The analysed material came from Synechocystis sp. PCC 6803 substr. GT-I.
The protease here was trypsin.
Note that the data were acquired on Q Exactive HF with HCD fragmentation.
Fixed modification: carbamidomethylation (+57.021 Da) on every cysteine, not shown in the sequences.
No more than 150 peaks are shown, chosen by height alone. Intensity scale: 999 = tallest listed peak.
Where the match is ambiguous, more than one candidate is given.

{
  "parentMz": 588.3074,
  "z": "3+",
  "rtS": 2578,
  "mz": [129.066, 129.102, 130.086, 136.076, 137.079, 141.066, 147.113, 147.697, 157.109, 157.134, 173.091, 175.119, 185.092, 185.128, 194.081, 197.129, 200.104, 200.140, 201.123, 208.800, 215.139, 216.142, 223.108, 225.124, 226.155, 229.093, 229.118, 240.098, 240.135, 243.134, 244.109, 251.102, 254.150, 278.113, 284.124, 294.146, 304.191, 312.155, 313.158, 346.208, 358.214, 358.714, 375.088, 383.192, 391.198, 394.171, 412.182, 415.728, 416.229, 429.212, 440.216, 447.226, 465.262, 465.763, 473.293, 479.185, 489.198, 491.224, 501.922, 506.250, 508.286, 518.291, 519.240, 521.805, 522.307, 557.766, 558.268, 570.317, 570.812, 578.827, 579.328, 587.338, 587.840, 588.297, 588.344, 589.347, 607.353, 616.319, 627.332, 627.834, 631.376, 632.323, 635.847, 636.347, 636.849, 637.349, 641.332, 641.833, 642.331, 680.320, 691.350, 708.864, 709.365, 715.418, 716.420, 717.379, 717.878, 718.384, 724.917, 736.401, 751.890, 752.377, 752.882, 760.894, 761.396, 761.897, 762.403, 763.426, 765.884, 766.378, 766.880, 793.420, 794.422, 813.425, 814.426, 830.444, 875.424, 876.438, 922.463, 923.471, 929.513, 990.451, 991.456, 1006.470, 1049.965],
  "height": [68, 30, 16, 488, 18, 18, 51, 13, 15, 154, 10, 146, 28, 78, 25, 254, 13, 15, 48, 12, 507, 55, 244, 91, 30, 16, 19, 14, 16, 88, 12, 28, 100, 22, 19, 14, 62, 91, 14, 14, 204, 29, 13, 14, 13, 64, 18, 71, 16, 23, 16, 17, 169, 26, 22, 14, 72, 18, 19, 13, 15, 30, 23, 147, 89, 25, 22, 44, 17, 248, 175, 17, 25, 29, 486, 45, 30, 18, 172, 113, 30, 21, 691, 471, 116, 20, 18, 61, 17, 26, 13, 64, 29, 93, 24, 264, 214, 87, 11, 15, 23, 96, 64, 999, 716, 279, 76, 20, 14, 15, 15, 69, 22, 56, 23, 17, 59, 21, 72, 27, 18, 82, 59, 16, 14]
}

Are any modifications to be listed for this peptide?
No, there is none to report.

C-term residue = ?
Arginine, R.

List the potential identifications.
{"ELSYNNLVDLEAARR": "99%"}

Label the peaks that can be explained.
y1 +R	175.119
y4 +AAR	473.293
y6 +LE	715.418
y6^2	358.214
y7 +D	830.444
y7^2	415.728
y8 +V	929.513
y8^2	465.262
y9^2 +L	521.805
y10^2 +N	578.827
y11^2 +N	635.847
y12^2 +Y	717.379
y13^2 +S	760.894
b2 +EL	243.134
y1-H2O	157.109
y7-NH3	813.425
y10-NH3^2	570.317
y11-NH3^2	627.332
y12-NH3^2	708.864
y13-H2O^2	751.890
y13-NH3^2	752.377
b2-H2O	225.124
b3-H2O	312.155
a2	215.139
int LS	201.123
int SY-CO	223.108
int NN	229.093
int DL	229.118
int SY	251.102
int YN	278.113
Y immonium	136.076
Y immonium+i	137.079
a2+i	216.142
b3-H2O+i	313.158
y6^2+i	358.714
y7^2+i	416.229
y8^2+i	465.763
y9^2+i	522.307
y10^2+i	579.328
y11-NH3^2+i	627.834
y11^2+i	636.347
y11^2+2i	636.849
y11^2+3i	637.349
y12-NH3^2+i	709.365
y6+i	716.420
y12^2+i	717.878
y12^2+2i	718.384
y13-NH3^2+i	752.882
y13^2+i	761.396
y13^2+2i	761.897
y13^2+3i	762.403
y7-NH3+i	814.426

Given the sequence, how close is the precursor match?
The expected m/z is 588.3076, making the error -0.3 ppm.

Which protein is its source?
Bifunctional purine biosynthesis protein PurH (purH, P74741), residues 244 to 258.

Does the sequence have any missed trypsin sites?
Yes, 1: after R14.